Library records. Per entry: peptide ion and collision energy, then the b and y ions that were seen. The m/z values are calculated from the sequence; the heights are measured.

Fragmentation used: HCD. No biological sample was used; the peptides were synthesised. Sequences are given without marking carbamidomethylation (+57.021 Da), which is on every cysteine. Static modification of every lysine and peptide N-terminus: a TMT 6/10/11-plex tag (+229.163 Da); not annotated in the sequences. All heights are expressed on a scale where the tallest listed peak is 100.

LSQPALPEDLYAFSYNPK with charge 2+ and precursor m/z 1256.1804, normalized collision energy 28
343.254 16 [b_1]
376.276 7 [y_1]
430.286 11 [b_2]
473.328 86 [y_2]
558.345 69 [b_3]
587.371 22 [y_3]
726.435 24 [b_5]
750.435 8 [y_4]
837.467 20 [y_5]
839.519 100 [b_6]
977.512 18 [y_15^2]
984.535 12 [y_6]
1055.572 17 [y_7]
1065.614 6 [b_8]
1180.641 22 [b_9]
1218.636 9 [y_8]
1293.725 6 [b_10]
1331.720 25 [y_9]
1456.788 6 [b_11]
1527.826 11 [b_12]
1672.842 31 [y_12]
1954.016 7 [y_15]

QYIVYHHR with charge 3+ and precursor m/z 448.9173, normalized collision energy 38
175.119 73 [y_1]
225.122 15 [y_3^2]
306.654 4 [y_4^2]
312.178 31 [y_2]
358.229 72 [b_1]
449.237 51 [y_3]
521.292 100 [b_2]
612.300 38 [y_4]
634.376 45 [b_3]
711.369 21 [y_5]
733.445 21 [b_4]
987.516 3 [y_7]

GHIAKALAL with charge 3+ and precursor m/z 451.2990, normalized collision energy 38
132.102 9 [y_1]
203.139 7 [y_2]
212.629 13 [b_2^2]
269.171 23 [b_3^2]
287.192 6 [b_1]
304.690 25 [b_4^2]
387.260 1 [y_4]
424.251 100 [b_2]
483.318 21 [b_5^2]
518.837 31 [b_6^2]
537.335 5 [b_3]
575.379 9 [b_7^2]
608.372 3 [b_4]
610.898 2 [b_8^2]
744.518 5 [y_5]
815.555 4 [y_6]

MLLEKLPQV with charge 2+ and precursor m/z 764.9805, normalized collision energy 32
246.145 3 [y_2]
343.198 38 [y_3]
361.211 25 [b_1]
456.282 3 [y_4]
474.295 18 [b_2]
537.343 38 [b_5^2]
587.379 13 [b_3]
593.885 100 [b_6^2]
642.412 6 [b_7^2]
706.441 45 [b_8^2]
716.421 14 [b_4]
813.540 10 [y_5]
942.582 12 [y_6]
1055.666 10 [y_7]
1073.679 11 [b_5]
1168.750 10 [y_8]
1186.763 25 [b_6]

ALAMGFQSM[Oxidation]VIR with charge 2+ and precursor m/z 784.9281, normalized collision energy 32
175.119 64 [y_1]
288.203 10 [y_2]
301.207 100 [b_1]
387.271 9 [y_3]
414.291 75 [b_2]
485.328 80 [b_3]
534.307 1 [y_4]
616.369 49 [b_4]
621.339 4 [y_5]
673.390 37 [b_5]
749.397 5 [y_6]
820.459 38 [b_6]
896.466 3 [y_7]
948.517 30 [b_7]
953.487 18 [y_8]
1035.549 16 [b_8]
1084.528 15 [y_9]
1155.565 19 [y_10]
1182.585 8 [b_9]
1268.649 15 [y_11]
1281.653 7 [b_10]
1394.737 5 [b_11]

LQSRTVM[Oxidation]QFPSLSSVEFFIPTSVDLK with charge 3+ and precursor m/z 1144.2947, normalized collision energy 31
343.254 2 [b_1]
376.276 7 [y_1]
489.360 13 [y_2]
494.797 12 [y_7^2]
551.339 4 [y_8^2]
604.387 7 [y_3]
668.866 5 [b_9^2]
703.455 4 [y_4]
760.908 2 [b_11^2]
790.487 6 [y_5]
817.450 5 [b_12^2]
860.966 5 [b_13^2]
891.535 5 [y_6]
904.482 7 [b_14^2]
914.562 1 [b_6]
954.017 8 [b_15^2]
988.588 100 [y_7]
1018.538 27 [b_16^2]
1092.072 27 [b_17^2]
1101.672 13 [y_8]
1165.606 37 [b_18^2]
1222.148 30 [b_19^2]
1248.740 10 [y_9]
1336.724 5 [b_9]
1395.808 6 [y_10]
1524.851 4 [y_11]

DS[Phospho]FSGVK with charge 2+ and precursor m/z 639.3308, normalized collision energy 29
345.197 100 [b_1]
376.276 75 [y_1]
475.344 14 [y_2]
512.195 54 [b_2]
532.366 46 [y_3]
619.398 55 [y_4]
659.264 4 [b_3]
746.296 5 [b_4]
766.466 98 [y_5]
803.317 4 [b_5]
902.386 12 [b_6]
933.464 17 [y_6]

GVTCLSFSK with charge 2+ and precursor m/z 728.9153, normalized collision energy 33
287.192 58 [b_1]
376.276 99 [y_1]
386.260 79 [b_2]
463.308 63 [y_2]
487.308 67 [b_3]
610.376 53 [y_3]
647.338 72 [b_4]
697.408 95 [y_4]
760.422 63 [b_5]
810.492 24 [y_5]
847.455 62 [b_6]
970.523 54 [y_6]
994.523 26 [b_7]
1071.571 100 [y_7]
1081.555 29 [b_8]
1170.639 19 [y_8]

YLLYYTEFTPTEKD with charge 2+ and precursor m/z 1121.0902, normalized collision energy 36
393.234 76 [b_1]
491.303 34 [y_2]
506.318 96 [b_2]
619.402 100 [b_3]
782.465 57 [b_4]
818.446 96 [y_5]
919.493 19 [y_6]
945.528 22 [b_5]
1046.576 11 [b_6]
1066.562 12 [y_7]
1175.619 12 [b_7]
1195.604 7 [y_8]
1296.652 12 [y_9]

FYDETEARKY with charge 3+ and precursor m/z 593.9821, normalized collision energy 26
182.081 4 [y_1]
377.239 7 [b_1]
383.742 100 [y_4^2]
498.787 46 [y_6^2]
539.339 14 [y_2]
540.302 24 [b_2]
563.309 78 [y_7^2]
620.822 3 [y_8^2]
621.304 7 [b_8^2]
655.329 60 [b_3]
702.354 10 [y_9^2]
784.371 28 [b_4]
885.419 6 [b_5]
1014.462 32 [b_6]